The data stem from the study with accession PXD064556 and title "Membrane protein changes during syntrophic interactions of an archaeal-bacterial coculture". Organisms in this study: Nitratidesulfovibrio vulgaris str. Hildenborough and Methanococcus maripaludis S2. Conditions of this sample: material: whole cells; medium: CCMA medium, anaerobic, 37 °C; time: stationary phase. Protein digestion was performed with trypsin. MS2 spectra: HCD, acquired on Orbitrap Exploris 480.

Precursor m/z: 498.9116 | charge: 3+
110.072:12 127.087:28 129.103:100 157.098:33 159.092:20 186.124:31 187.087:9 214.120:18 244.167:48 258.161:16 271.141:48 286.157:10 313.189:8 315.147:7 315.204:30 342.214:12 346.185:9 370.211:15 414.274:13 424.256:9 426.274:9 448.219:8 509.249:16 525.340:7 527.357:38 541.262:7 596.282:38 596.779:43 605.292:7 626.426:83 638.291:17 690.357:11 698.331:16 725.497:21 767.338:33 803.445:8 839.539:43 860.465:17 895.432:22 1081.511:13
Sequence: VWQWKEEYGNR (prob. 99%)
Elemental formula: C69H95N19O19 | Calculated mass: 1493.7052 Da | Share of listed intensity explained: 30% | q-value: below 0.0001 | Measured neutral mass: 1493.713 Da | Residues the ladder does not order: G9-R11
Identified fragments: 346.19 = y3, 509.25 = y4, 638.29 = y5, 767.34 = y6, 895.43 = y7, 448.22 = y7++, 1081.51 = y8, 541.26 = y8++, 605.29 = y9++, 698.33 = y10++, 286.16 = b2, 596.28 = y9-H2O++, 596.78 = y9-NH3++, 258.16 = a2, 159.09 = immonium W
Probably mixed in: GVNVVLVAPK (2+), giving 157.10 = b2, 244.17 = y2, 271.14 = b3, 315.20 = y3, 370.21 = b4, 414.27 = y4, 527.36 = y5, 626.43 = y6, 725.50 = y7, 839.54 = y8